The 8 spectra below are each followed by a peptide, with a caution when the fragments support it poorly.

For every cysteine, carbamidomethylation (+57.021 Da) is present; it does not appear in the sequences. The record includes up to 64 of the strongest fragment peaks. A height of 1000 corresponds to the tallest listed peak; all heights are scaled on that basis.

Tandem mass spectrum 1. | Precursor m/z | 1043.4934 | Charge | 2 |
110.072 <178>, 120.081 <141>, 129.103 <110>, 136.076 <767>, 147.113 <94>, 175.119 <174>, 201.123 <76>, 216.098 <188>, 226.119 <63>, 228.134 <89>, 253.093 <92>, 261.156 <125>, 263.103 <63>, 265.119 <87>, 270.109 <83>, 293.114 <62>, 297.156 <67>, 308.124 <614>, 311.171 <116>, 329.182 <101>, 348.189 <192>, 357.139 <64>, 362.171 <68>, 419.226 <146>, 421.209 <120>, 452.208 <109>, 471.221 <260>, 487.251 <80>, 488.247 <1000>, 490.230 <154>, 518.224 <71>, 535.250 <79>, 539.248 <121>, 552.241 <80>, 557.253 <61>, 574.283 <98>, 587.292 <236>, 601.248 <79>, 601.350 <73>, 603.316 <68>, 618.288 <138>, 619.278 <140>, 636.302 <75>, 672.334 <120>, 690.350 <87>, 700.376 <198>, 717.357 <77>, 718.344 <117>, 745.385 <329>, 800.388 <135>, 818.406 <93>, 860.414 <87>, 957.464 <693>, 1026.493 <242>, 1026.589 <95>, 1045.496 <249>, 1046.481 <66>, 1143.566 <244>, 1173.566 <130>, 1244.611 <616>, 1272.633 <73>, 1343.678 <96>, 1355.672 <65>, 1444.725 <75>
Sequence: EAVHDLM[Oxidation]VFPNDIPNSGGR isolated at M+2
How sure: 0.80
Assigned peaks:
110.072 <178> "imm(H)", 120.081 <141> "imm(F)", 129.103 <110> "?", 136.076 <767> "?", 147.113 <94> "?", 175.119 <174> "y1", 201.123 <76> "?", 216.098 <188> "?", 226.119 <63> "?", 228.134 <89> "?", 253.093 <92> "?", 261.156 <125> "?", 263.103 <63> "?", 265.119 <87> "?", 270.109 <83> "?", 293.114 <62> "?", 297.156 <67> "?", 308.124 <614> "?", 311.171 <116> "?", 329.182 <101> "?", 348.189 <192> "?", 357.139 <64> "?", 362.171 <68> "?", 419.226 <146> "?", 421.209 <120> "?", 452.208 <109> "?", 471.221 <260> "?", 487.251 <80> "?", 488.247 <1000> "?", 490.230 <154> "y5", 518.224 <71> "?", 535.250 <79> "?", 539.248 <121> "?", 552.241 <80> "b5", 557.253 <61> "?", 574.283 <98> "?", 587.292 <236> "y6", 601.248 <79> "?", 601.350 <73> "?", 603.316 <68> "?", 618.288 <138> "?", 619.278 <140> "?", 636.302 <75> "?", 672.334 <120> "?", 690.350 <87> "?", 700.376 <198> "y7", 717.357 <77> "?", 718.344 <117> "?", 745.385 <329> "?", 800.388 <135> "?", 818.406 <93> "?", 860.414 <87> "?", 957.464 <693> "?", 1026.493 <242> "y10", 1026.589 <95> "?", 1045.496 <249> "?", 1046.481 <66> "?", 1143.566 <244> "?", 1173.566 <130> "y11", 1244.611 <616> "?", 1272.633 <73> "y12", 1343.678 <96> "?", 1355.672 <65> "y13-CH4SO", 1444.725 <75> "?"

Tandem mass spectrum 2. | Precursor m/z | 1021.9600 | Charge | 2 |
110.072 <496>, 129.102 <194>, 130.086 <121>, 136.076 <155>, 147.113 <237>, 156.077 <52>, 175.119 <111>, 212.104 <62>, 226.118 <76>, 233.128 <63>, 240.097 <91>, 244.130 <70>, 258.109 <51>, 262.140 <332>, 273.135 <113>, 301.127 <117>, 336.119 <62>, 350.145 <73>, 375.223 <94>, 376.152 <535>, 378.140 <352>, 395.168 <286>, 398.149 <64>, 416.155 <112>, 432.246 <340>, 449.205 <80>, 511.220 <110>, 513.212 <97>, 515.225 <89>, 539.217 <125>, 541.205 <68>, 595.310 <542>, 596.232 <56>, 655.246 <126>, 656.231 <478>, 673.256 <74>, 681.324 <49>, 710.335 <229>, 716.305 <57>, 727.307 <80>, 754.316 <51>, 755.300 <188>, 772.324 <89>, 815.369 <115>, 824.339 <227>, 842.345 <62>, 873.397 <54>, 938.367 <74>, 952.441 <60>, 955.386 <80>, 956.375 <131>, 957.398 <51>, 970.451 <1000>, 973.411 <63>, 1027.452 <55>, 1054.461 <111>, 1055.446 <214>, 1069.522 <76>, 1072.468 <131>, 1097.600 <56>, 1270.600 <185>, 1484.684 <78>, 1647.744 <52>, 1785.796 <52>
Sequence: QEHYDVSNVPYDYGLDK isolated at M+1
How sure: 0.99
Assigned peaks:
110.072 <496> "imm(H)", 129.102 <194> "y1-H2O", 130.086 <121> "y1-NH3", 136.076 <155> "imm(Y)", 147.113 <237> "y1", 156.077 <52> "?", 175.119 <111> "?", 212.104 <62> "?", 226.118 <76> "?", 233.128 <63> "?", 240.097 <91> "b2-H2O", 244.130 <70> "y2-H2O", 258.109 <51> "b2", 262.140 <332> "y2", 273.135 <113> "HY-CO internal", 301.127 <117> "HY internal", 336.119 <62> "DYG internal", 350.145 <73> "?", 375.223 <94> "y3", 376.152 <535> "PYD internal", 378.140 <352> "b3-NH3", 395.168 <286> "b3", 398.149 <64> "?", 416.155 <112> "HYD internal", 432.246 <340> "y4", 449.205 <80> "DYGL internal", 511.220 <110> "?", 513.212 <97> "?", 515.225 <89> "HYDV internal", 539.217 <125> "PYDY internal", 541.205 <68> "b4-NH3", 595.310 <542> "y5", 596.232 <56> "PYDYG internal", 655.246 <126> "b5-H2O", 656.231 <478> "b5-NH3", 673.256 <74> "b5", 681.324 <49> "?", 710.335 <229> "y6", 716.305 <57> "?", 727.307 <80> "?", 754.316 <51> "b6-H2O", 755.300 <188> "b6-NH3", 772.324 <89> "b6", 815.369 <115> "y14-H2O++", 824.339 <227> "?", 842.345 <62> "?", 873.397 <54> "y7", 938.367 <74> "?", 952.441 <60> "y8-H2O", 955.386 <80> "b8-H2O", 956.375 <131> "b8-NH3", 957.398 <51> "?", 970.451 <1000> "y8", 973.411 <63> "b8", 1027.452 <55> "?", 1054.461 <111> "b9-H2O", 1055.446 <214> "b9-NH3", 1069.522 <76> "y9", 1072.468 <131> "b9", 1097.600 <56> "?", 1270.600 <185> "y11", 1484.684 <78> "y13", 1647.744 <52> "y14", 1785.796 <52> "?"

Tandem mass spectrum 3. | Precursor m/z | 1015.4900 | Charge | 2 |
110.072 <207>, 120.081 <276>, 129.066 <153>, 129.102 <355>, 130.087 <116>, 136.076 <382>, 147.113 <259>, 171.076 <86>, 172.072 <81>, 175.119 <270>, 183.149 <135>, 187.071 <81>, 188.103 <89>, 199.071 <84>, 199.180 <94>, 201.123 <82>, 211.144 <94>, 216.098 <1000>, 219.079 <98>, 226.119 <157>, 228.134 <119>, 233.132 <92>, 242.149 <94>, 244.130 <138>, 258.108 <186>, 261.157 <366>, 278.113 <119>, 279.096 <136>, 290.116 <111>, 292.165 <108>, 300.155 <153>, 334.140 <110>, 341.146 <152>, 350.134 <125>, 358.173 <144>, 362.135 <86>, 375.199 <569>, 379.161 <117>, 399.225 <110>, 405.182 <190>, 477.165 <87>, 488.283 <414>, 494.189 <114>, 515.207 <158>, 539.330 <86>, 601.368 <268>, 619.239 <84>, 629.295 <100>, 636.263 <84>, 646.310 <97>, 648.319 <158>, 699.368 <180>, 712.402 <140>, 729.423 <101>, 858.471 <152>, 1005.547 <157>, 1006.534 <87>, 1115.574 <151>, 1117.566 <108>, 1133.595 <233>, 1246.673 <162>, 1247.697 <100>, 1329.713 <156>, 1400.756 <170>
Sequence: TNYDAAM[Oxidation]IQFEQLLNNK isolated at M+1
How sure: 0.99
Assigned peaks:
110.072 <207> "?", 120.081 <276> "imm(F)", 129.066 <153> "?", 129.102 <355> "y1-H2O", 130.087 <116> "y1-NH3", 136.076 <382> "imm(Y)", 147.113 <259> "y1", 171.076 <86> "?", 172.072 <81> "?", 175.119 <270> "?", 183.149 <135> "?", 187.071 <81> "DA internal", 188.103 <89> "a2", 199.071 <84> "b2-NH3", 199.180 <94> "?", 201.123 <82> "?", 211.144 <94> "?", 216.098 <1000> "b2", 219.079 <98> "AM[Oxidation] internal", 226.119 <157> "?", 228.134 <119> "LN internal", 233.132 <92> "?", 242.149 <94> "IQ internal", 244.130 <138> "y2-NH3", 258.108 <186> "EQ internal", 261.157 <366> "y2", 278.113 <119> "NY internal", 279.096 <136> "YD internal", 290.116 <111> "AAM[Oxidation] internal", 292.165 <108> "?", 300.155 <153> "?", 334.140 <110> "?", 341.146 <152> "?", 350.134 <125> "YDA internal", 358.173 <144> "y3-NH3", 362.135 <86> "b3-NH3", 375.199 <569> "y3", 379.161 <117> "b3", 399.225 <110> "?", 405.182 <190> "?", 477.165 <87> "b4-NH3", 488.283 <414> "y4", 494.189 <114> "b4", 515.207 <158> "?", 539.330 <86> "?", 601.368 <268> "y5", 619.239 <84> "b6-NH3", 629.295 <100> "?", 636.263 <84> "b6", 646.310 <97> "?", 648.319 <158> "?", 699.368 <180> "?", 712.402 <140> "y6-NH3", 729.423 <101> "y6", 858.471 <152> "y7", 1005.547 <157> "?", 1006.534 <87> "?", 1115.574 <151> "?", 1117.566 <108> "?", 1133.595 <233> "y9", 1246.673 <162> "y10", 1247.697 <100> "?", 1329.713 <156> "y11-CH4SO", 1400.756 <170> "y12-CH4SO"

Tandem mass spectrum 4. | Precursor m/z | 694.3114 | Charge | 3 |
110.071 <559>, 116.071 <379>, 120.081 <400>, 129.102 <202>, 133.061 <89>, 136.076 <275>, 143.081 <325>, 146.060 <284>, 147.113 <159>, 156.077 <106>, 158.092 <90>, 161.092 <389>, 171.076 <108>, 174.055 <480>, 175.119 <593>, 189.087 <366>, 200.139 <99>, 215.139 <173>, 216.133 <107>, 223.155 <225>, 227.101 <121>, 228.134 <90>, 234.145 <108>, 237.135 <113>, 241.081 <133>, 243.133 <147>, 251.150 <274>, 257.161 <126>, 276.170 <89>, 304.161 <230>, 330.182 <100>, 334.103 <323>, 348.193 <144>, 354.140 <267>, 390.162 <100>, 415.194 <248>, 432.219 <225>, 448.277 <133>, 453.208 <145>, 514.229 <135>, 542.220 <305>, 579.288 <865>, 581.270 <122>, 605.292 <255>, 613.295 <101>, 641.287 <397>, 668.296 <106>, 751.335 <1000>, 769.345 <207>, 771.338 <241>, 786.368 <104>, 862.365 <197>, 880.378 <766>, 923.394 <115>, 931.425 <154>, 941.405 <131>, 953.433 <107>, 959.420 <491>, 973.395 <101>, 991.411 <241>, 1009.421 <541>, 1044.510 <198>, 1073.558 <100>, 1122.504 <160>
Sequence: STSEHVQW[Trp->Kynurenin]LEEGDFQER
How sure: 0.90
Assigned peaks:
110.071 <559> "imm(H)", 116.071 <379> "?", 120.081 <400> "imm(F)", 129.102 <202> "?", 133.061 <89> "?", 136.076 <275> "?", 143.081 <325> "?", 146.060 <284> "?", 147.113 <159> "?", 156.077 <106> "?", 158.092 <90> "y1-NH3", 161.092 <389> "a2", 171.076 <108> "b2-H2O", 174.055 <480> "?", 175.119 <593> "y1", 189.087 <366> "b2", 200.139 <99> "VQ-CO internal", 215.139 <173> "LE-CO internal", 216.133 <107> "?", 223.155 <225> "?", 227.101 <121> "?", 228.134 <90> "VQ internal", 234.145 <108> "?", 237.135 <113> "HV internal", 241.081 <133> "?", 243.133 <147> "LE internal", 251.150 <274> "?", 257.161 <126> "?", 276.170 <89> "?", 304.161 <230> "y2", 330.182 <100> "?", 334.103 <323> "?", 348.193 <144> "?", 354.140 <267> "SEH internal", 390.162 <100> "?", 415.194 <248> "y3-NH3", 432.219 <225> "y3", 448.277 <133> "?", 453.208 <145> "SEHV internal", 514.229 <135> "?", 542.220 <305> "b5", 579.288 <865> "y4", 581.270 <122> "?", 605.292 <255> "?", 613.295 <101> "a6", 641.287 <397> "b6", 668.296 <106> "?", 751.335 <1000> "y6", 769.345 <207> "b7", 771.338 <241> "?", 786.368 <104> "?", 862.365 <197> "y7-H2O", 880.378 <766> "y7", 923.394 <115> "?", 931.425 <154> "a8", 941.405 <131> "b8-H2O", 953.433 <107> "?", 959.420 <491> "b8", 973.395 <101> "?", 991.411 <241> "y8-H2O", 1009.421 <541> "y8", 1044.510 <198> "?", 1073.558 <100> "?", 1122.504 <160> "y9"

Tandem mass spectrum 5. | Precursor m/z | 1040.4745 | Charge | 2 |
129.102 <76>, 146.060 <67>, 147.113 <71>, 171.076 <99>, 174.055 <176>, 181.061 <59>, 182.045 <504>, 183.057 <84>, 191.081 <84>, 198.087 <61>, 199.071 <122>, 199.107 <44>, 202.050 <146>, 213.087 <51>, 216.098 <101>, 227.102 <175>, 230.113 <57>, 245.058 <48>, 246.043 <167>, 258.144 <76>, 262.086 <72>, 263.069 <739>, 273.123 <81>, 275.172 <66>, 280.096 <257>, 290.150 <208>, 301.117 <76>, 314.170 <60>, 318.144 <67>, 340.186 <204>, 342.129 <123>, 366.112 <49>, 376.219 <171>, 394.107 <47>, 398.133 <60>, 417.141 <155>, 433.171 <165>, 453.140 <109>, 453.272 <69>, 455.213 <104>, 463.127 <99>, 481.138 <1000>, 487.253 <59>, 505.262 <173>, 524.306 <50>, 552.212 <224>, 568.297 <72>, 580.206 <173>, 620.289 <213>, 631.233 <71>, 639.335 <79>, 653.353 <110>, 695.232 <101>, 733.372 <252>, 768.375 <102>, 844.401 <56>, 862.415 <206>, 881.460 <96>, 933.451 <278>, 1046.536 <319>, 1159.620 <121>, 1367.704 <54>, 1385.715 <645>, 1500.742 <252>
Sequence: DM[Oxidation]W[Dioxidation]VDPEILAELDETQK
How sure: 0.90
Assigned peaks:
129.102 <76> "y1-H2O", 146.060 <67> "?", 147.113 <71> "y1", 171.076 <99> "?", 174.055 <176> "?", 181.061 <59> "?", 182.045 <504> "?", 183.057 <84> "?", 191.081 <84> "?", 198.087 <61> "?", 199.071 <122> "b2-CH4SO", 199.107 <44> "PE-CO internal", 202.050 <146> "?", 213.087 <51> "DP internal", 216.098 <101> "?", 227.102 <175> "PE internal", 230.113 <57> "TQ internal", 245.058 <48> "b2-H2O", 246.043 <167> "?", 258.144 <76> "y2-NH3", 262.086 <72> "?", 263.069 <739> "b2", 273.123 <81> "?", 275.172 <66> "y2", 280.096 <257> "?", 290.150 <208> "W[Dioxidation]V-CO internal", 301.117 <76> "?", 314.170 <60> "LAE internal", 318.144 <67> "W[Dioxidation]V internal", 340.186 <204> "PEI internal", 342.129 <123> "DPE internal", 366.112 <49> "M[Oxidation]W[Dioxidation] internal", 376.219 <171> "y3", 394.107 <47> "?", 398.133 <60> "?", 417.141 <155> "b3-CH4SO", 433.171 <165> "W[Dioxidation]VD internal", 453.140 <109> "a3", 453.272 <69> "PEIL internal", 455.213 <104> "DPEI internal", 463.127 <99> "b3-H2O", 481.138 <1000> "b3", 487.253 <59> "y4-H2O", 505.262 <173> "y4", 524.306 <50> "PEILA internal", 552.212 <224> "a4", 568.297 <72> "?", 580.206 <173> "b4", 620.289 <213> "y5", 631.233 <71> "b5-CH4SO", 639.335 <79> "?", 653.353 <110> "PEILAE internal", 695.232 <101> "b5", 733.372 <252> "y6", 768.375 <102> "?", 844.401 <56> "y7-H2O", 862.415 <206> "y7", 881.460 <96> "?", 933.451 <278> "y8", 1046.536 <319> "y9", 1159.620 <121> "y10", 1367.704 <54> "y12-H2O", 1385.715 <645> "y12", 1500.742 <252> "y13"

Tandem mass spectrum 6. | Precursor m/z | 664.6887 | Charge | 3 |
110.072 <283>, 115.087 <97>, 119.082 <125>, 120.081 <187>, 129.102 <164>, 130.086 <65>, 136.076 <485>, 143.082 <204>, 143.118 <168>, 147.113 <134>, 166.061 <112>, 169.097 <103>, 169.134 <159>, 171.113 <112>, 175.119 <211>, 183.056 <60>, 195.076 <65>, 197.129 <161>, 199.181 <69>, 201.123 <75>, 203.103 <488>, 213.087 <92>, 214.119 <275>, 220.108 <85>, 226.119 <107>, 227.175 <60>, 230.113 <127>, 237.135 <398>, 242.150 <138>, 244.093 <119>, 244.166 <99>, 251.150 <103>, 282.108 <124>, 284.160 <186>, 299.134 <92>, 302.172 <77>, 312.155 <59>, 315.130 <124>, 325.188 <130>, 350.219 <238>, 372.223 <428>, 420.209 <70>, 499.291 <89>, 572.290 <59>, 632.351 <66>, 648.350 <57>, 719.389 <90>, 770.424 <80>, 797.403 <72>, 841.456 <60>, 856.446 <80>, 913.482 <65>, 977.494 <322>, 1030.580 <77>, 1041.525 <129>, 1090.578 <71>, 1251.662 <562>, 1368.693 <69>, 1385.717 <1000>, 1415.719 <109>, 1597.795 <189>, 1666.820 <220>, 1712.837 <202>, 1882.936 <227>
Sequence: AAAVADQLPLNAHASAALMR isolated at M+1
How sure: 0.90
Assigned peaks:
110.072 <283> "imm(H)", 115.087 <97> "a2", 119.082 <125> "?", 120.081 <187> "?", 129.102 <164> "?", 130.086 <65> "?", 136.076 <485> "?", 143.082 <204> "b2", 143.118 <168> "?", 147.113 <134> "?", 166.061 <112> "?", 169.097 <103> "?", 169.134 <159> "?", 171.113 <112> "?", 175.119 <211> "y1", 183.056 <60> "?", 195.076 <65> "?", 197.129 <161> "?", 199.181 <69> "?", 201.123 <75> "?", 203.103 <488> "?", 213.087 <92> "?", 214.119 <275> "b3", 220.108 <85> "?", 226.119 <107> "?", 227.175 <60> "?", 230.113 <127> "ASA internal", 237.135 <398> "?", 242.150 <138> "AAV internal", 244.093 <119> "?", 244.166 <99> "?", 251.150 <103> "?", 282.108 <124> "?", 284.160 <186> "?", 299.134 <92> "?", 302.172 <77> "?", 312.155 <59> "?", 315.130 <124> "ADQ internal", 325.188 <130> "PLN internal", 350.219 <238> "?", 372.223 <428> "?", 420.209 <70> "?", 499.291 <89> "?", 572.290 <59> "?", 632.351 <66> "?", 648.350 <57> "y6", 719.389 <90> "y7", 770.424 <80> "?", 797.403 <72> "?", 841.456 <60> "?", 856.446 <80> "y8", 913.482 <65> "?", 977.494 <322> "?", 1030.580 <77> "?", 1041.525 <129> "y10", 1090.578 <71> "?", 1251.662 <562> "y12", 1368.693 <69> "?", 1385.717 <1000> "?", 1415.719 <109> "?", 1597.795 <189> "?", 1666.820 <220> "?", 1712.837 <202> "?", 1882.936 <227> "?"

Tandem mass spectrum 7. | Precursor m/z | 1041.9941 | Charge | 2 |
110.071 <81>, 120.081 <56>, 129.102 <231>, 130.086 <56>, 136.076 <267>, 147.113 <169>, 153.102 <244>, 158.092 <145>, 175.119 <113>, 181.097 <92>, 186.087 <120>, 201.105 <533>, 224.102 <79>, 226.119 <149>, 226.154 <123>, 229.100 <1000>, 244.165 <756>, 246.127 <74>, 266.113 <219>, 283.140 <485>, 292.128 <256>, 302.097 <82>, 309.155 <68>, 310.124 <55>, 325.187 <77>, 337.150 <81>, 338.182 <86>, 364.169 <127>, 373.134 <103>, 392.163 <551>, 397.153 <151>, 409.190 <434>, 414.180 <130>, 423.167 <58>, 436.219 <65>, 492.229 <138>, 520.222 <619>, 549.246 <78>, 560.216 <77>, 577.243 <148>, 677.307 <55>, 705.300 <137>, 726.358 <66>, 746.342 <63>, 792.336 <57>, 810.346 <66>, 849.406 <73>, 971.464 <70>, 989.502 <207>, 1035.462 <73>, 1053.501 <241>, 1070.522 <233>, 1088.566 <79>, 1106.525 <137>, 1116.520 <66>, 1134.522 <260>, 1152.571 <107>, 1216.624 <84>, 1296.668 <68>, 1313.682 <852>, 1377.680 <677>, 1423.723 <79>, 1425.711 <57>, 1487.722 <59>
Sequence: NAPMYQPGAVGFNM[Oxidation]STGVPK isolated at M+1
How sure: 0.99
Assigned peaks:
110.071 <81> "?", 120.081 <56> "imm(F)", 129.102 <231> "y1-H2O", 130.086 <56> "y1-NH3", 136.076 <267> "imm(Y)", 147.113 <169> "y1", 153.102 <244> "?", 158.092 <145> "a2", 175.119 <113> "?", 181.097 <92> "?", 186.087 <120> "b2", 201.105 <533> "?", 224.102 <79> "?", 226.119 <149> "PGA internal", 226.154 <123> "y2-H2O", 229.100 <1000> "?", 244.165 <756> "y2", 246.127 <74> "?", 266.113 <219> "b3-NH3", 283.140 <485> "b3", 292.128 <256> "?", 302.097 <82> "?", 309.155 <68> "?", 310.124 <55> "?", 325.187 <77> "PGAV internal", 337.150 <81> "?", 338.182 <86> "?", 364.169 <127> "?", 373.134 <103> "?", 392.163 <551> "PMY internal", 397.153 <151> "b4-NH3", 409.190 <434> "?", 414.180 <130> "b4", 423.167 <58> "MYQ internal", 436.219 <65> "?", 492.229 <138> "?", 520.222 <619> "PMYQ internal", 549.246 <78> "a5", 560.216 <77> "b5-NH3", 577.243 <148> "b5", 677.307 <55> "a6", 705.300 <137> "b6", 726.358 <66> "?", 746.342 <63> "?", 792.336 <57> "?", 810.346 <66> "?", 849.406 <73> "y8", 971.464 <70> "?", 989.502 <207> "y10-CH4SO", 1035.462 <73> "?", 1053.501 <241> "y10", 1070.522 <233> "?", 1088.566 <79> "y11-CH4SO", 1106.525 <137> "?", 1116.520 <66> "?", 1134.522 <260> "?", 1152.571 <107> "y11", 1216.624 <84> "y13-CH4SO", 1296.668 <68> "?", 1313.682 <852> "y14-CH4SO", 1377.680 <677> "y14", 1423.723 <79> "?", 1425.711 <57> "?", 1487.722 <59> "y15-H2O"

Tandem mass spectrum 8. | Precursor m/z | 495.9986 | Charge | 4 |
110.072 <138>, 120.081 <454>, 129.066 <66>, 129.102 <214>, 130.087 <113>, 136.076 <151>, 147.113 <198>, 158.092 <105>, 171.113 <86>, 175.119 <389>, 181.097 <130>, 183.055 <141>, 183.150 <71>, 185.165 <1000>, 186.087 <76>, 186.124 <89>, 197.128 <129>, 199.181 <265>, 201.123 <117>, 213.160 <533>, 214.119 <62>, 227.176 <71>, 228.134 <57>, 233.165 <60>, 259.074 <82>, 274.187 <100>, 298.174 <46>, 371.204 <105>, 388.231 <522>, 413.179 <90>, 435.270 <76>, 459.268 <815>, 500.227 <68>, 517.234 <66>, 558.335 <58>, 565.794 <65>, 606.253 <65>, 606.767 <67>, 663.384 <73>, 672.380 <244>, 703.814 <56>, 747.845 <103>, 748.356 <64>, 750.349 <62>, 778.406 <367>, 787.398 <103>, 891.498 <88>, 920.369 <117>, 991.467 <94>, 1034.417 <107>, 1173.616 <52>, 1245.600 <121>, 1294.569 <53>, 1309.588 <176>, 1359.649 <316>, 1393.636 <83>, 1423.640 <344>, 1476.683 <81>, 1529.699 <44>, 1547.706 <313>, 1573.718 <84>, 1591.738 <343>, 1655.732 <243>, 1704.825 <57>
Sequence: VLLPTVLSM[Oxidation]ADDNVANVR with a calcium ion in place of two protons (+37.947 Da) (unlocalised)
How sure: 0.85
Assigned peaks:
110.072 <138> "?", 120.081 <454> "?", 129.066 <66> "?", 129.102 <214> "?", 130.087 <113> "?", 136.076 <151> "?", 147.113 <198> "?", 158.092 <105> "y1-NH3", 171.113 <86> "VA internal", 175.119 <389> "y1", 181.097 <130> "?", 183.055 <141> "?", 183.150 <71> "?", 185.165 <1000> "a2", 186.087 <76> "AN internal", 186.124 <89> "NV-CO internal", 197.128 <129> "?", 199.181 <265> "LL-CO internal", 201.123 <117> "TV internal", 213.160 <533> "b2", 214.119 <62> "NV internal", 227.176 <71> "LL internal", 228.134 <57> "?", 233.165 <60> "?", 259.074 <82> "?", 274.187 <100> "y2", 298.174 <46> "PTV internal", 371.204 <105> "y3-NH3", 388.231 <522> "y3", 413.179 <90> "?", 435.270 <76> "?", 459.268 <815> "y4", 500.227 <68> "?", 517.234 <66> "?", 558.335 <58> "y5", 565.794 <65> "?", 606.253 <65> "?", 606.767 <67> "?", 663.384 <73> "?", 672.380 <244> "y6", 703.814 <56> "?", 747.845 <103> "?", 748.356 <64> "?", 750.349 <62> "?", 778.406 <367> "?", 787.398 <103> "y7", 891.498 <88> "?", 920.369 <117> "?", 991.467 <94> "?", 1034.417 <107> "?", 1173.616 <52> "?", 1245.600 <121> "b12-CH4SO", 1294.569 <53> "y12-CH4SO", 1309.588 <176> "b12", 1359.649 <316> "b13-CH4SO", 1393.636 <83> "y13-CH4SO", 1423.640 <344> "b13", 1476.683 <81> "?", 1529.699 <44> "?", 1547.706 <313> "?", 1573.718 <84> "?", 1591.738 <343> "y15-CH4SO", 1655.732 <243> "y15", 1704.825 <57> "y16-CH4SO"

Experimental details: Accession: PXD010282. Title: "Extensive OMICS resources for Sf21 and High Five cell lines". Species in the dataset: Spodoptera frugiperda and Trichoplusia ni. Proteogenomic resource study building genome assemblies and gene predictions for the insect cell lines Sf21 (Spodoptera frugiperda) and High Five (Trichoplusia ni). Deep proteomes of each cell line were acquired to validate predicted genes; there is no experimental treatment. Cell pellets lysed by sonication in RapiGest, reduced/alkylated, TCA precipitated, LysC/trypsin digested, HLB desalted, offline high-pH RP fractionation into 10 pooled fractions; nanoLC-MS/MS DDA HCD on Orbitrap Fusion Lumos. The protease here was trypsin. Fragments with a clear isotope pattern were recalculated as singly charged ions.